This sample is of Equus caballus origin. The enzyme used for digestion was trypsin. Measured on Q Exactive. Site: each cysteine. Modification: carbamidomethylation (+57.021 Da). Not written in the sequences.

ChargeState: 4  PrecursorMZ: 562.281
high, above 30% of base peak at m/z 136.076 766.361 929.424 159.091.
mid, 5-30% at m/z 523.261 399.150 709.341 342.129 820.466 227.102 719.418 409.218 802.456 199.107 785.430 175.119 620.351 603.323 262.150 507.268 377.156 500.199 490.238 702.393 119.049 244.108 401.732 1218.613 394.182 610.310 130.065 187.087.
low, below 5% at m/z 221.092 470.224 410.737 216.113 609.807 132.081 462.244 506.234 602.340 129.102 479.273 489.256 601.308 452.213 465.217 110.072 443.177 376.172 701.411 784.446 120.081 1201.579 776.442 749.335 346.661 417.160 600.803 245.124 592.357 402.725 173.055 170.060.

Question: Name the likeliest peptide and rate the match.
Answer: QGAHIIVTPEDGVYGWNFSR
Chance of being right: 99%

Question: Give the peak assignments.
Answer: 175.119 y1 | 262.150 y2 | 409.218 y3 | 523.261 y4 | 709.341 y5 | 766.361 y6 | 929.424 y7 | 465.217 y7 2+ | 394.182 b4 | 507.268 b5 | 620.351 b6 | 719.418 b7 | 820.466 b8 | 410.737 b8 2+ | 1218.613 b12 | 609.807 b12 2+ | 245.124 y2-NH3 | 506.234 y4-NH3 | 346.661 y5-NH3 2+ | 749.335 y6-NH3 | 376.172 b4-H2O | 377.156 b4-NH3 | 489.256 b5-H2O | 490.238 b5-NH3 | 602.340 b6-H2O | 603.323 b6-NH3 | 701.411 b7-H2O | 702.393 b7-NH3 | 802.456 b8-H2O | 401.732 b8-H2O 2+ | 1201.579 b12-NH3 | 600.803 b12-H2O 2+ | 479.273 a5 | 592.357 a6 | 173.055 internal DG | 199.107 internal TP | 216.113 internal GW-CO | 221.092 internal YG | 227.102 internal PE | 244.108 internal GW | 342.129 internal PED | 399.150 internal PEDG | 443.177 internal TPED | 110.072 Imm-H | 120.081 Imm-F | 136.076 Imm-Y | 159.091 Imm-W | 601.308 b12-H2O 2+ isotope | 610.310 b12 2+ isotope

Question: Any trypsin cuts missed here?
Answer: No site was missed.

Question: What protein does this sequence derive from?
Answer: Pantetheinase (VNN1, F6Z129), residues 71 to 90.

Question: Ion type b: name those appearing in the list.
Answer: b4, b5, b6, b7, b8 and b12.

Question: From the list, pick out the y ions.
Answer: y1, y2, y3, y4, y5, y6 and y7.